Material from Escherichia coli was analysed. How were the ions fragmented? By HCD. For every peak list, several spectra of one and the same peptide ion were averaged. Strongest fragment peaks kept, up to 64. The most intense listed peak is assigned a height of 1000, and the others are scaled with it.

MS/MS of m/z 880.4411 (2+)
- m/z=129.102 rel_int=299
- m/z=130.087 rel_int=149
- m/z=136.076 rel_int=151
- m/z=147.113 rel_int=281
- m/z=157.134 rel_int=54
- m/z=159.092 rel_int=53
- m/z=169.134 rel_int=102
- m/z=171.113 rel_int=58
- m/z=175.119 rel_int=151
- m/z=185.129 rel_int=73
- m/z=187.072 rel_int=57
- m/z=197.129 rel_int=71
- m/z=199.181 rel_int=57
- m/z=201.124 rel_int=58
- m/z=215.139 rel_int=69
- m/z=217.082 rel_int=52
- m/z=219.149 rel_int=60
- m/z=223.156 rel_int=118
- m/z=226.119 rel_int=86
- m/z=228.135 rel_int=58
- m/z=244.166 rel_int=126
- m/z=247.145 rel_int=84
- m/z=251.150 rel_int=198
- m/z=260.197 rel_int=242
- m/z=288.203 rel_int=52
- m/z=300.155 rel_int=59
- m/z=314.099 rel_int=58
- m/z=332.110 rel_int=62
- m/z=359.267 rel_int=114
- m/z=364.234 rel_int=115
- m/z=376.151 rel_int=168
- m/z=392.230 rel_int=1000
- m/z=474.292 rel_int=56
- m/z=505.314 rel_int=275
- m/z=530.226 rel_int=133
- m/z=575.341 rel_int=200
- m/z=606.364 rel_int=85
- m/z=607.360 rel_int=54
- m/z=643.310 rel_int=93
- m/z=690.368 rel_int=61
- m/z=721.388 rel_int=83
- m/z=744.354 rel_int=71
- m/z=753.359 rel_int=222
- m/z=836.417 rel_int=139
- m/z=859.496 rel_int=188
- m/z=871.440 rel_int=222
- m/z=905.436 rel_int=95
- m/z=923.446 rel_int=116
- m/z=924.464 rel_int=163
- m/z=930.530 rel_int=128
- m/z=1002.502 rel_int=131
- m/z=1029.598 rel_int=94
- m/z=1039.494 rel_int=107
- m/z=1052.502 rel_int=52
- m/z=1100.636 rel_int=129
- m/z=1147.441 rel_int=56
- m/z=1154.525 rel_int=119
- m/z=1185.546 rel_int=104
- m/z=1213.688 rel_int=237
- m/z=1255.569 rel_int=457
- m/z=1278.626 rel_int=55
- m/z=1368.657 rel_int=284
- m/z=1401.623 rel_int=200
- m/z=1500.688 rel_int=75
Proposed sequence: (fo)-IIHLTDDSFDTDVLK
Assignment confidence: 99%
Calculated monoisotopic mass: 1758.8676 Da
From protein: Thioredoxin 1 (trxA, P0AA25)
Residues: 5-19
Assignments: 147.11 = y1 | 260.20 = y2 | 359.27 = y3 | 474.29 = y4 | 575.34 = y5 | 690.37 = y6 | 924.46 = y8 | 1039.49 = y9 | 1154.53 = y10 | 1255.57 = y11 | 1368.66 = y12 | 753.36 = y13^2 | 392.23 = b3 | 505.31 = b4 | 606.36 = b5 | 721.39 = b6 | 836.42 = b7 | 923.45 = b8 | 1185.55 = b10 | 1401.62 = b12 | 1500.69 = b13 | 129.10 = y1-H2O | 130.09 = y1-NH3 | 744.35 = y13-H2O^2 | 905.44 = b8-H2O | 1052.50 = b9-H2O | 364.23 = a3 | 871.44 = precursor-H2O^2 | 197.13 = int LT-H2O | 215.14 = int LT | 217.08 = int TD | 223.16 = int IH-CO | 251.15 = int IH | 314.10 = int TDD-H2O | 332.11 = int TDD | 607.36 = b5 isotope